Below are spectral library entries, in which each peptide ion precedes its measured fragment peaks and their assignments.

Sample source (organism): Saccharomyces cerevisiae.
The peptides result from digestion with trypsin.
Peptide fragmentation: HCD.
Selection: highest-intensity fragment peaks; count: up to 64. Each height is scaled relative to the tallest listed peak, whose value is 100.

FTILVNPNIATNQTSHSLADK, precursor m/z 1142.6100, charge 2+
{120.082, 10}[imm F]  {129.103, 7}[y1-H2O]  {147.115, 6}[y1]  {173.507, 52}  {212.106, 17}[internal-NP]  {221.130, 7}[a2]  {227.178, 9}[internal-IL]  {231.115, 17}[b2-H2O]  {249.127, 21}[b2]  {262.142, 8}[y2]
{310.216, 6}[internal-TIL-H2O]  {327.207, 6}[internal-LVN]  {328.227, 14}[internal-TIL]  {333.182, 16}[y3]  {344.201, 84}[b3-H2O]  {362.212, 38}[b3]  {409.286, 5}  {427.298, 7}[internal-TILV]  {443.270, 19}  {446.267, 6}[y4]
{447.302, 18}[a4]  {457.286, 7}[b4-H2O]  {461.282, 14}  {475.298, 50}[b4]  {533.301, 15}[y5]  {546.374, 5}[a5]  {556.357, 18}[b5-H2O]  {557.310, 6}  {574.366, 19}[b5]  {589.341, 7}
{599.294, 12}  {670.403, 11}[b6-H2O]  {688.412, 14}[b6]  {757.395, 12}[y7]  {798.912, 32}[y15^2]  {847.421, 7}[y16-NH3^2]  {855.935, 25}[y16^2]  {858.440, 7}[y8]  {896.445, 7}  {905.473, 7}[y17^2]
{950.541, 8}  {962.009, 8}[y18^2]  {986.508, 7}[y9]  {1100.544, 14}[y10]  {1134.108, 12}[prec-NH3^2]  {1156.591, 7}  {1201.594, 20}[y11]  {1264.645, 5}  {1265.687, 10}  {1272.632, 45}[y12]
{1385.714, 15}[y13]  {1450.710, 10}  {1465.751, 10}  {1499.755, 13}[y14]  {1565.754, 6}  {1578.799, 7}[y15-H2O]  {1579.799, 8}[y15-NH3]  {1596.816, 100}[y15]  {1598.043, 6}  {1685.870, 6}
{1693.835, 11}[y16-NH3]  {1710.860, 53}[y16]  {1774.810, 6}  {1809.937, 12}[y17]
Confidence: confident

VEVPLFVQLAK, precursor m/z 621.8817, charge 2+
{86.097, 86}[imm L/I]  {101.071, 11}[imm Q]  {110.072, 12}  {120.081, 29}[imm F]  {129.103, 31}[y1-H2O]  {130.087, 16}[y1-NH3]  {131.082, 11}  {132.103, 9}  {136.077, 65}  {147.114, 36}[y1]
{159.078, 41}  {169.135, 43}  {173.502, 13}  {173.512, 20}  {183.151, 15}  {185.166, 42}  {197.130, 8}  {200.141, 9}[y2-H2O]  {201.125, 35}[a2]  {207.115, 9}
{211.146, 11}  {213.125, 18}  {213.161, 16}  {217.139, 36}  {218.152, 27}[y2]  {223.110, 10}  {229.120, 100}[b2]  {235.110, 9}  {245.134, 11}  {258.147, 82}
{270.184, 10}  {294.184, 16}  {302.101, 15}  {343.237, 9}  {371.232, 16}  {381.217, 13}  {401.170, 13}  {458.291, 32}[y8^2]  {482.265, 15}  {486.297, 32}
{497.266, 20}  {504.323, 25}  {546.801, 11}  {629.335, 10}  {643.888, 19}  {649.362, 9}  {650.365, 13}  {667.387, 8}[b6-H2O]  {697.347, 52}  {698.429, 8}[internal-PLFVQL]
{705.435, 13}[y6]  {742.423, 8}  {746.882, 50}  {763.448, 8}  {776.460, 12}  {803.424, 18}  {818.521, 8}[y7]  {856.463, 22}  {864.428, 8}  {915.573, 57}[y8]
{993.522, 27}  {997.551, 28}  {1000.485, 22}  {1014.641, 10}[y9]
Confidence: confident